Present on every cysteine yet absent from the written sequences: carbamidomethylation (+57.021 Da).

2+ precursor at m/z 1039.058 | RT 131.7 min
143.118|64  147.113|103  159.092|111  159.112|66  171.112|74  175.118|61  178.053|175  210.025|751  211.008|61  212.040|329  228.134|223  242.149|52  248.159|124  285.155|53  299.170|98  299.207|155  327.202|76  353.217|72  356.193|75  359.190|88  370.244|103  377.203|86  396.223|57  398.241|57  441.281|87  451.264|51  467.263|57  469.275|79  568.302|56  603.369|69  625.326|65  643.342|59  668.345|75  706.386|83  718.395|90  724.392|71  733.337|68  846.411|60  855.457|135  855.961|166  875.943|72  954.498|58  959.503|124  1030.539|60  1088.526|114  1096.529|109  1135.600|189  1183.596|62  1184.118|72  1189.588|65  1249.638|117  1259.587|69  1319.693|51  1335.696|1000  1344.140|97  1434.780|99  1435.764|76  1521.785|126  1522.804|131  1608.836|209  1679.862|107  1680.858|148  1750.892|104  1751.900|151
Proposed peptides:
#1 GIGVAASSVPMNFKDLIETK | 0.99
Chemical formula: C92H153N23O29S; Matched intensity: 51%; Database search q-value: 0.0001; Precursor neutral mass: 2076.101 Da; Residues the ladder does not order: G1-I2, P10-K14
Peak annotations: 143.118 a2+ | 147.113 y1+ | 171.112 b2+ | 228.134 b3+ | 242.149 internal VAA | 248.159 y2+ | 299.170 internal GVAA | 299.207 a4+ | 327.202 b4+ | 359.190 y3-H2O+ | 370.244 a5+ | 377.203 y3+ | 398.241 b5+ | 441.281 a6+ | 451.264 b6-H2O+ | 469.275 b6+ | 603.369 y5+ | 625.326 b8-H2O+ | 643.342 b8+ | 668.345 y11++ | 718.395 y6+ | 724.392 b9-H2O+ | 733.337 internal PMNFKD | 875.943 y16++ | 1030.539 p-NH3++ | 1335.696 y11+ | 1521.785 y13+ | 1608.836 y14+ | 1679.862 y15+ | 1680.858 y15+ isotope | 1750.892 y16+ | 1751.900 y16+ isotope

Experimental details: Species in the dataset: Homo sapiens and Mus musculus. Protease: trypsin. Instrument | Q Exactive.